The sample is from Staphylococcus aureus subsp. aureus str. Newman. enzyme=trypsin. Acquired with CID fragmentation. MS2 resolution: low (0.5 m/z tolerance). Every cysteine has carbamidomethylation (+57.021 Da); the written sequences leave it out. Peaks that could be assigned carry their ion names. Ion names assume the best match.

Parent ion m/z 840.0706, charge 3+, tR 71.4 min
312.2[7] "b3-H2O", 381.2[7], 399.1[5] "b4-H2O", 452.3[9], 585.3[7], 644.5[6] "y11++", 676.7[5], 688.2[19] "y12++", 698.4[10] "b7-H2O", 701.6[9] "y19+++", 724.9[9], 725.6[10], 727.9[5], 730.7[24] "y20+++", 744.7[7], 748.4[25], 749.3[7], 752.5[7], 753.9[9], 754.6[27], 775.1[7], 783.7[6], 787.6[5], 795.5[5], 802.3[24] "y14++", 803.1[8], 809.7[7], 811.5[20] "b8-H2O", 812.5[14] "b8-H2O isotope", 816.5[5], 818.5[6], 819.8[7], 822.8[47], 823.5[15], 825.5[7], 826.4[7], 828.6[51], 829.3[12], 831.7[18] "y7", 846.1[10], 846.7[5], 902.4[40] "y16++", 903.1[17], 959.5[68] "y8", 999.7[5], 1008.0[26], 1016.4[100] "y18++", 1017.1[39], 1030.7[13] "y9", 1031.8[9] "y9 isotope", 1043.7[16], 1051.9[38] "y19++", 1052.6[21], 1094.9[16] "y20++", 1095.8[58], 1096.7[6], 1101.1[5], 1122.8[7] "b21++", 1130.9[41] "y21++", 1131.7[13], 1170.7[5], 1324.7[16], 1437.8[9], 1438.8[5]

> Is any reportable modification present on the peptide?
The answer is no.

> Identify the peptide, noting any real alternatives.
1. EEASANNLSDISQEAQEVQEAKK, 0.99